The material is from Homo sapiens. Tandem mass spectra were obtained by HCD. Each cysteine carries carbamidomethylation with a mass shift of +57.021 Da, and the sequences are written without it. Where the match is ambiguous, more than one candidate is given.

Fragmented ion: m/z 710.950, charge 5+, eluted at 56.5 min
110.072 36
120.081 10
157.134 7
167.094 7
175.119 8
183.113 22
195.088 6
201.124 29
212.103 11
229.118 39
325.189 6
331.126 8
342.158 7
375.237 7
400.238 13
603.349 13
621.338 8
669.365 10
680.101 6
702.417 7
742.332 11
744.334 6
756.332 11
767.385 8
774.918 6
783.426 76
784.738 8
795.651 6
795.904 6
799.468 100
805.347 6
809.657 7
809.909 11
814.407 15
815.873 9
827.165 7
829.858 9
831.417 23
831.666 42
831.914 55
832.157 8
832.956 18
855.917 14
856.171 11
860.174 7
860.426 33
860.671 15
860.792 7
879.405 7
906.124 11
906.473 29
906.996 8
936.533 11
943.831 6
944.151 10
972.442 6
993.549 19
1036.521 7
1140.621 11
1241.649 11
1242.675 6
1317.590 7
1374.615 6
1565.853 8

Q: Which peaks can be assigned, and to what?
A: 175.12 is y1; 375.24 is y3; 603.35 is y5; 702.42 is y6; 799.47 is y7; 400.24 is y7²⁺; 936.53 is y8; 993.55 is y9; 1140.62 is y10; 1241.65 is y11; 621.34 is y11²⁺; 1565.85 is y14; 783.43 is y14²⁺; 832.96 is y15²⁺; 669.37 is y18³⁺; 906.12 is y24³⁺; 943.83 is y25³⁺; 1036.52 is y27³⁺; 229.12 is b2; 972.44 is b9; 774.92 is y14-NH3²⁺; 201.12 is a2; 167.09 is GH-CO internal; 195.09 is GH internal; 212.10 is PN internal; 325.19 is PNI internal; 331.13 is DSGA internal; 342.16 is GHF internal; 110.07 is H immonium; 120.08 is F immonium

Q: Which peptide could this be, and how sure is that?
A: {"LDSGADYLHLDVMDGHFVPNITFGHPVVESLR": "90%"}

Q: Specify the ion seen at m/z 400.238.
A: m/z 400.238 is assigned as y7²⁺, that is, the last 7 residues (PVVESLR), charge 2+.

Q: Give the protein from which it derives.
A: Ribulose-phosphate 3-epimerase (RPE, Q96AT9), residues 27 to 58; the same sequence is also encoded elsewhere (other genes: 1).

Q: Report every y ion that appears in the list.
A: y1, y3, y5, y6, y7, y8, y9, y10, y11, y14, y15, y18, y24, y25 and y27.

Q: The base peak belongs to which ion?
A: You are looking at y7 at m/z 799.468, which corresponds to the last 7 residues (PVVESLR), charge 1+.